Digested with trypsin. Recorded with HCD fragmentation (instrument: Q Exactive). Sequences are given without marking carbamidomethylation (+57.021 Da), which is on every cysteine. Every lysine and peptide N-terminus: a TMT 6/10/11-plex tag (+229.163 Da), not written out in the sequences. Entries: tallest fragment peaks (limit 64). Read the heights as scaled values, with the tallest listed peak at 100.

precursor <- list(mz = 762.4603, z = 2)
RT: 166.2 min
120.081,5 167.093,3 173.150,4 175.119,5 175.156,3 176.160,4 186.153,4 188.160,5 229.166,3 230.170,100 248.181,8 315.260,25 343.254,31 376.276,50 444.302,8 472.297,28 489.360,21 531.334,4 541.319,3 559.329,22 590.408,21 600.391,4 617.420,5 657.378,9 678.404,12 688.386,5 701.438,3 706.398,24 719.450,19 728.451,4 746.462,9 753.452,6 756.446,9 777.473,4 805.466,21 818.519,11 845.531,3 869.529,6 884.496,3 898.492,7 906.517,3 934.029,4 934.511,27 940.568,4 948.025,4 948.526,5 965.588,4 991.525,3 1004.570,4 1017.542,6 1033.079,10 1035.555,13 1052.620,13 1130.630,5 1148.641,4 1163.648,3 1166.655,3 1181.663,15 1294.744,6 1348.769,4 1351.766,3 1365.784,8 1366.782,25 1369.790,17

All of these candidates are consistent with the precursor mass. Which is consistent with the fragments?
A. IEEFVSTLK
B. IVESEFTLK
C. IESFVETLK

IESFVETLK, listed as C.

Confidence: 0.99
Peak assignments:
120.081  imm(F)
230.170  intact tag
315.260  a1
343.254  b1
376.276  y1
444.302  a2
472.297  b2
489.360  y2
531.334  a3
541.319  b3-H2O
559.329  b3
590.408  y3
678.404  a4
688.386  b4-H2O
701.438  y4-H2O
706.398  b4
719.450  y4
753.452  p-H2O(2+)
777.473  a5
805.466  b5
818.519  y5
906.517  a6
934.511  b6
965.588  y6
1017.542  b7-H2O
1035.555  b7
1052.620  y7
1130.630  b8-H2O
1148.641  b8
1163.648  y8-H2O
1181.663  y8